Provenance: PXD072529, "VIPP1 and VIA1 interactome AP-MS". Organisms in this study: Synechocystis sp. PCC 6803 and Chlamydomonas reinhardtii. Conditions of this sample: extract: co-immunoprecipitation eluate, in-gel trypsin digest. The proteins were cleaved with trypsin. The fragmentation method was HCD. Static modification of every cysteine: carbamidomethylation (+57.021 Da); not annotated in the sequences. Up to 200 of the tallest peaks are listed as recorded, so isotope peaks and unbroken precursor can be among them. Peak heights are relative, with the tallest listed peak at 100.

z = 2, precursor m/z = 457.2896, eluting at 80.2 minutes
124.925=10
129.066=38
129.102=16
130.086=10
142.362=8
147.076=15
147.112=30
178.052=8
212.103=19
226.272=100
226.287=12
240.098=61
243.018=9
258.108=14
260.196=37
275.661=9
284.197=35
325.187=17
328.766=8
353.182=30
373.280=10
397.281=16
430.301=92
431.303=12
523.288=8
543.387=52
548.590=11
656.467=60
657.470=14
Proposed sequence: EQLLGLLK
Estimated confidence: very high
Modified residues: none; Elemental formula: C42H76N10O12; Mass error: +0.3 ppm; Bonds covered: 6 of 7; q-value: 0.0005; Source protein: Eukaryotic translation initiation factor 3 subunit C (CHLRE_04g217550v5, A0A2K3DTD5); Taxon: Chlamydomonas reinhardtii; Precursor neutral mass: 912.565 Da; Order taken from the database: E1-Q2
Annotation:
- 129.102: y1-H2O
- 130.086: y1-NH3
- 147.112: y1
- 240.098: b2-H2O
- 258.108: b2
- 260.196: y2
- 284.197: LLG internal
- 353.182: b3-H2O
- 373.280: y3
- 397.281: LLGL internal
- 430.301: y4
- 431.303: y4 M+1
- 523.288: b5-H2O
- 543.387: y5
- 656.467: y6
- 657.470: y6 M+1